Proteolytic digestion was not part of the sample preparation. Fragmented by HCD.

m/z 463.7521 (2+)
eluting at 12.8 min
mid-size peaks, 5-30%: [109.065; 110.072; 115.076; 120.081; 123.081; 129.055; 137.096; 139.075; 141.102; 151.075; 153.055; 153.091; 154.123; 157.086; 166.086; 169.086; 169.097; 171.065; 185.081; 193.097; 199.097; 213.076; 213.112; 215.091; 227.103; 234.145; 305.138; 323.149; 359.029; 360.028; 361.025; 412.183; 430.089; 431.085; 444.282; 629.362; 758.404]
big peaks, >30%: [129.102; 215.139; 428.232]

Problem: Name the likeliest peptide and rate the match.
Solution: APENAPLKS (prob. 0.99)

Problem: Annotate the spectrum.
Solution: 141.102 [a2+], 169.097 [b2+], 234.145 [y2+], 412.183 [b4+], 428.232 [y8++], 444.282 [y4+], 629.362 [y6+], 758.404 [y7+]

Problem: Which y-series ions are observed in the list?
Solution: y2, y4, y6, y7 and y8.

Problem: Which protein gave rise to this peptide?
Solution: Cofilin-1 (Cfl1, P18760), residues 105 to 113.

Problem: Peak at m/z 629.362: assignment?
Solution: The ion y6+ accounts for m/z 629.362: the last 6 residues (NAPLKS), charge 1+.